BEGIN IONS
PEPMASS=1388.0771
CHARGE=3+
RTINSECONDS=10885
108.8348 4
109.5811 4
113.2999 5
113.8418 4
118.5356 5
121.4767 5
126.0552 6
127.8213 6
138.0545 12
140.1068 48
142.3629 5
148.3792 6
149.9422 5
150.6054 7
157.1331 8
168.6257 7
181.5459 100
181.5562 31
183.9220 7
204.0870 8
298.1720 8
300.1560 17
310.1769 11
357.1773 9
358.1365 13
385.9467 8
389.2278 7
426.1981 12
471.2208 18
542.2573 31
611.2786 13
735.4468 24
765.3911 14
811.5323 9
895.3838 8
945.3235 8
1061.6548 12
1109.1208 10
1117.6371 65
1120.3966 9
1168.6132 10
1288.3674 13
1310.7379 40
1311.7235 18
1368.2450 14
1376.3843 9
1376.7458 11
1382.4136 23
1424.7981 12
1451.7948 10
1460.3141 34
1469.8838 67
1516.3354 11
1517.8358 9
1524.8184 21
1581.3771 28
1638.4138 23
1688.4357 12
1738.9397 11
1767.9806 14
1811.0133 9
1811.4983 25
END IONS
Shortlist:
1. K(prop)DGNASGTTLLEALDC(cam)ILPPTRPTDKPLRLPLQDVYK, 40%
Matched peaks: [(157.13, "a1"), (300.16, "b2"), (310.18, "y2"), (357.18, "b3"), (358.14, "int(DGNA)"), (471.22, "b4"), (542.26, "b5"), (611.28, "b6-H2O"), (735.45, "y12^2+"), (1109.12, "y19-NH3^2+"), (1117.64, "y19^2+"), (1288.37, "y35^3+"), (1310.74, "y22^2+"), (1368.25, "y23^2+"), (1382.41, "p-NH3^3+"), (1424.80, "y24^2+"), (1451.79, "y25-NH3^2+"), (1460.31, "y25^2+"), (1469.88, "y12"), (1581.38, "y27^2+"), (1688.44, "y29^2+")]

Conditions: Organisms in this study: Escherichia coli and Homo sapiens. The study tests whether pre-fixing cells with 4% formaldehyde, optionally followed by Triton X-100 permeabilization, preserves cell structure and improves in situ protein labeling and crosslinking for crosslinking mass spectrometry. These runs are monovalent NHS-ester labeling experiments in A549 lung carcinoma cells, comparing live cells with formaldehyde-fixed and fixed plus permeabilized cells, to measure the percent of the proteome labeled. Conditions of this sample: strain: A549; material: cells; treatment: 4% formaldehyde fixation; dose: 1 mM labeling reagent; time: 30 min labeling; medium: Ham's F-12K with 10% FBS. The proteins were cleaved with trypsin. Instrument: Orbitrap Eclipse, HCD.